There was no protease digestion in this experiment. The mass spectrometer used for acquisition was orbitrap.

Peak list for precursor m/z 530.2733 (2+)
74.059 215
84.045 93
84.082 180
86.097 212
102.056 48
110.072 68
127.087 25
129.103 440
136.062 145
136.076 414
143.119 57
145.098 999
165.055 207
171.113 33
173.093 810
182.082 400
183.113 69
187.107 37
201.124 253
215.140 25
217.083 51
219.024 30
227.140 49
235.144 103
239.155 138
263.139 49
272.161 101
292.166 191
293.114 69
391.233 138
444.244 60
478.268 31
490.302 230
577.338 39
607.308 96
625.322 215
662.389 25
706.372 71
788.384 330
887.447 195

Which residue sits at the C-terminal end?
Y, tyrosine.

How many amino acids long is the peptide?
Residues: 9.

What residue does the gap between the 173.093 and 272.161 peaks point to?
That is a gap of 99.068, so it matches valine (V) (residue mass 99.068).

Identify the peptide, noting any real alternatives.
* TAVYKVSEY [high]

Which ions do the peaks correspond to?
mz,ion
182.082,y(1)
625.322,y(5)
788.384,y(6)
887.447,y(7)
173.093,b(2)
272.161,b(3)
662.389,b(6)
293.114,y(2)-H2O
607.308,y(5)-H2O
74.059,a(1)
145.098,a(2)
143.119,int(AV-CO)
171.113,int(AV)
187.107,int(VS)
217.083,int(SE)
235.144,int(VY-CO)
263.139,int(VY)
292.166,int(YK)
391.233,int(VYK)
444.244,int(KVSE)
478.268,int(YKVS)
490.302,int(VYKV)
84.045,immonium E-H2O
84.082,immonium K-NH3
102.056,immonium E
136.076,immonium Y

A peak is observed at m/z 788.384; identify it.
m/z 788.384 = y(6); the last 6 residues (YKVSEY), charge 1+.